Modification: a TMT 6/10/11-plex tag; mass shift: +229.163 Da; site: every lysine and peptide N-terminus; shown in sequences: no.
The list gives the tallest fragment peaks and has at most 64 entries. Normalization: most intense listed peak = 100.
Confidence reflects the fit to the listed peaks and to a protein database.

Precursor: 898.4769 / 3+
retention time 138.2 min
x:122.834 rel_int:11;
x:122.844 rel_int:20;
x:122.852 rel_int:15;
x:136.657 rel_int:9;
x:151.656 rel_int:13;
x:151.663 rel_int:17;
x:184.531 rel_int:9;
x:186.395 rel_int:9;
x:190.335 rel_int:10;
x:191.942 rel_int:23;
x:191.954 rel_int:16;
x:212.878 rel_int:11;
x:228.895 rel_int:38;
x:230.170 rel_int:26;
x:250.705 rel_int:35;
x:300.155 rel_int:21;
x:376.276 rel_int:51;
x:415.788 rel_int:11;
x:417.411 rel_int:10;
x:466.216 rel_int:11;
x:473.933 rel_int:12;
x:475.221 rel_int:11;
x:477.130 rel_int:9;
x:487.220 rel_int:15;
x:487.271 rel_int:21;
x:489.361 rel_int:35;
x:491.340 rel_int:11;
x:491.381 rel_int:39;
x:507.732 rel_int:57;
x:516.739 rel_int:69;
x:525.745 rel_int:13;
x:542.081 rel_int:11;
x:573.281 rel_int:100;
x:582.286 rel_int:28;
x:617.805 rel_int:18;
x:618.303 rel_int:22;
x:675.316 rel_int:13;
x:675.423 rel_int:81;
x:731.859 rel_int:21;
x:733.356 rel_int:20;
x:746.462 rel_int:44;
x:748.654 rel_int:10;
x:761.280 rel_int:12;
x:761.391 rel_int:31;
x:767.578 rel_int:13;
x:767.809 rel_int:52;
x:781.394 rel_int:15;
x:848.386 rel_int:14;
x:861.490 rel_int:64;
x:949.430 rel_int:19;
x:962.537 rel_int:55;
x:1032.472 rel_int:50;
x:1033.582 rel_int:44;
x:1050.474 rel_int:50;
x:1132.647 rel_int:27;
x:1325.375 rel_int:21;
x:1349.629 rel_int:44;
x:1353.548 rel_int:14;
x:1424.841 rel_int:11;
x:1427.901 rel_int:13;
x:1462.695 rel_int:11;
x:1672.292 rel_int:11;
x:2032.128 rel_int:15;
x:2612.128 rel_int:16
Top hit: SGETEDTTIADLVVATN(+0.98)AGEIK
Assignment confidence: firm
Lower-ranked matches: none
Mods: deamidation on N17 | Formula: C109[13C]8H195N25[15N]2O44 | Theoretical neutral mass: 2692.4060 Da | Error: +1.1 ppm | Matched intensity: 40% | From protein: Enolase (eno, A0A171JAF8) | Neutral mass: 2692.409 Da
Annotated peaks: y_1 376.276, y_2 489.361, y_4 675.423, y_5 746.462, y_6 861.490, y_7 962.537, y_8 1033.582, y_9 1132.647, b_5 733.356, b_6 848.386, b_7 949.430, b_8 1050.474, b_11 1349.629, b_12 1462.695, b_8-H2O 1032.472, int(IAD) 300.155, intact tag 230.170

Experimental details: The sample was taken from Lacticaseibacillus rhamnosus. Sample conditions: strain: BS-Pro-8 (KCTC 15876BP); material: bacterial vesicles (extracellular vesicles and cell-derived vesicles, pooled); method: TMT 6-plex, nano-LC C18, Orbitrap Exploris 480; tmt channels: extracellular vesicles and cell-derived vesicles. Digestion of the proteins employed trypsin. MS/MS fragmentation: HCD.